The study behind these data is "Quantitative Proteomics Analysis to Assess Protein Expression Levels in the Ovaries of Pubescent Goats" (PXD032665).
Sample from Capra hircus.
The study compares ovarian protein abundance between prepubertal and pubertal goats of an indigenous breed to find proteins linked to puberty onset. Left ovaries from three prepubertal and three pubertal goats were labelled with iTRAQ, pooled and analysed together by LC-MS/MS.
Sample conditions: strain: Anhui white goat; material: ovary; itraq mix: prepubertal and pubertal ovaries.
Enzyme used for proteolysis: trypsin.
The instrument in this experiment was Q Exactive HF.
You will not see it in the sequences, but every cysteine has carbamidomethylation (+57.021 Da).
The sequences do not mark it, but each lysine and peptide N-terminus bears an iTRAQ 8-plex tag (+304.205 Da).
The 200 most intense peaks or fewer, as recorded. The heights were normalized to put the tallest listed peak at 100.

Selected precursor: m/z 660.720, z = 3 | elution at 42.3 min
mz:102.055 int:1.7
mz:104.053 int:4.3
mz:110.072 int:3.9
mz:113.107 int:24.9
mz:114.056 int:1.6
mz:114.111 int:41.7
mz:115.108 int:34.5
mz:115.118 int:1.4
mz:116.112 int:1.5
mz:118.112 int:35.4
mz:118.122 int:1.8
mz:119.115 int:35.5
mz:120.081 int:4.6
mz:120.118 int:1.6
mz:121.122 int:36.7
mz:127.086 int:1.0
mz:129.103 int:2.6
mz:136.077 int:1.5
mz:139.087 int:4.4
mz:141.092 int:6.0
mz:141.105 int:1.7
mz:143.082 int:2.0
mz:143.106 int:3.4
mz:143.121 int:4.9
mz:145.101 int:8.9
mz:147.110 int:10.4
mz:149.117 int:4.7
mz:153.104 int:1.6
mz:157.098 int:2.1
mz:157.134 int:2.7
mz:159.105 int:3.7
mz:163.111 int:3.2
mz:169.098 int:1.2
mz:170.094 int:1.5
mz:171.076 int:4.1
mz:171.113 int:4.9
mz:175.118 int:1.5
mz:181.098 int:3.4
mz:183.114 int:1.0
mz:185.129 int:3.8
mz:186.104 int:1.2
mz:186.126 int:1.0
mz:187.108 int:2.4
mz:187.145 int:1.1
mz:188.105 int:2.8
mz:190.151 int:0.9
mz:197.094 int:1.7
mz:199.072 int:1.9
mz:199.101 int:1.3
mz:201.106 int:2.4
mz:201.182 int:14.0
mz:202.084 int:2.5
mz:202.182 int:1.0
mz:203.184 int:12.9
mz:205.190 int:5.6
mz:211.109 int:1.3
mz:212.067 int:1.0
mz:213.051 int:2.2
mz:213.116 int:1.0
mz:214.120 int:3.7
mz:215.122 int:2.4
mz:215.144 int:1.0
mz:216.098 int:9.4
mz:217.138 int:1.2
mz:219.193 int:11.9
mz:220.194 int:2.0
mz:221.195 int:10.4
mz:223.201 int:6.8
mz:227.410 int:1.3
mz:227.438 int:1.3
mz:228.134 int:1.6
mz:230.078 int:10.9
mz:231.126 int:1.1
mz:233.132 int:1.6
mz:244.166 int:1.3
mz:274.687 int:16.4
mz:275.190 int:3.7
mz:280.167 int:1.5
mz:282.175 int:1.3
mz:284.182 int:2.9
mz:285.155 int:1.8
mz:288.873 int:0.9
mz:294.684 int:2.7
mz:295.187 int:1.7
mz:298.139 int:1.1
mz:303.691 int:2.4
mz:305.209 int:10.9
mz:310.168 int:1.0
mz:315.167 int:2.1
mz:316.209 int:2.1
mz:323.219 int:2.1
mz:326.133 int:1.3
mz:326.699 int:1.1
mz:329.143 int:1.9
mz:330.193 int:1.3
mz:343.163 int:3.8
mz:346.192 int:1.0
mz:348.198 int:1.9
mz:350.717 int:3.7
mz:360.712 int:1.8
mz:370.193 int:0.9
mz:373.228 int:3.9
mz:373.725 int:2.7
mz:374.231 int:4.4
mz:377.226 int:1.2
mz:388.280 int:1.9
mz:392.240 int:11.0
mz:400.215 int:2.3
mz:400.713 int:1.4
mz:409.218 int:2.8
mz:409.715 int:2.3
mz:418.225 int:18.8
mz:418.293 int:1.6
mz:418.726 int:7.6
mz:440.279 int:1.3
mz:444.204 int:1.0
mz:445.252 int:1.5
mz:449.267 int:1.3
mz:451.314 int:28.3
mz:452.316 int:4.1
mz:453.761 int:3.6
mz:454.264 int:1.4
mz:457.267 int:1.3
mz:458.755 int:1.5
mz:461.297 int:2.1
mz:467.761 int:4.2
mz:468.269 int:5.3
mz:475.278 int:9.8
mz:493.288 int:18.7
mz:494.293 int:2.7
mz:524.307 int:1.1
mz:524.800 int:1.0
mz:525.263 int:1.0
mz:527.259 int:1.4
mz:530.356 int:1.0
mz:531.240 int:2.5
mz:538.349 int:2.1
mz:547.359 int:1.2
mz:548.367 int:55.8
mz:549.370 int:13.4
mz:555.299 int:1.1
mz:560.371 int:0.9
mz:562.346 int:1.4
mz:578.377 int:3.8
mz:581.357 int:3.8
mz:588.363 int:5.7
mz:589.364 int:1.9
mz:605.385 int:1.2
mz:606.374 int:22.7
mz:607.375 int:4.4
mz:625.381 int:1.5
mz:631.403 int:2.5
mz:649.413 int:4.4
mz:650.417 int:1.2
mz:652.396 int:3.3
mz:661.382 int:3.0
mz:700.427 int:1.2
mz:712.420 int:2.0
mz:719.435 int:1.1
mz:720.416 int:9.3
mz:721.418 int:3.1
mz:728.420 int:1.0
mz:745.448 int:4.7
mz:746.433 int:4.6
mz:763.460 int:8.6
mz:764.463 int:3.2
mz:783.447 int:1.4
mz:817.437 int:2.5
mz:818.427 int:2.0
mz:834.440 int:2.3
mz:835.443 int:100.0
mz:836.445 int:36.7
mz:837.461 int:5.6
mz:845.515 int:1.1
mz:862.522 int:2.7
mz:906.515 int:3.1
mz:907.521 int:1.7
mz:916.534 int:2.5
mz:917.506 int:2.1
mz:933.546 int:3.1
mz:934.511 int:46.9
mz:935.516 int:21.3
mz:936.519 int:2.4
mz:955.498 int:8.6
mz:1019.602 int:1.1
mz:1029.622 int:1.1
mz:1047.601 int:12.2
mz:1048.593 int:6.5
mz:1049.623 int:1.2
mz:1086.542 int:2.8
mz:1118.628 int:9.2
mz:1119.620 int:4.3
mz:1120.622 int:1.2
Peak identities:
113.107  tag reporter
114.111  tag reporter
115.108  tag reporter
115.118  tag reporter
116.112  tag reporter
118.112  tag reporter
118.122  tag reporter
119.115  tag reporter
120.118  tag reporter
121.122  tag reporter
157.134  internal LA-28
171.113  internal AV
185.129  internal LA
216.098  internal NT
228.134  internal IN
230.078  internal ND
274.687  y2(2+)
275.190  y2(2+) iso1
285.155  internal AVN
305.209  intact tag
315.167  internal VNT
316.209  y3-18(2+)
329.143  internal NDV
373.228  y4-18(2+)
373.725  y4-17(2+)
392.240  b1
444.204  internal TIND
451.314  y1
452.316  y1 iso1
475.278  b2-18
493.288  b2
494.293  b2 iso1
530.356  y2-18
548.367  y2
549.370  y2 iso1
578.377  a3
588.363  b3-18
589.364  b3-18 iso1
606.374  b3
607.375  b3 iso1
631.403  y3-18
649.413  y3
650.417  y3 iso1
720.416  b4
721.418  b4 iso1
745.448  y4-18
746.433  y4-17
763.460  y4
764.463  y4 iso1
817.437  b5-18
818.427  b5-17
835.443  b5
836.445  b5 iso1
862.522  y5
906.515  a6
907.521  a6 iso1
916.534  y6-17
933.546  y6
934.511  b6
935.516  b6 iso1
936.519  b6 iso2
1019.602  a7
1029.622  y7-17
1047.601  b7
1118.628  b8
Match: STINDVLAVNTPK
Probability: 0.99
Chemical formula: C73[13C]14H150N22[15N]2O27
Calculated monoisotopic mass: 1979.1513 Da
Observed mass: 1979.138 Da
Specificity: one end was not made by the enzyme
Residues whose order the peaks leave open: none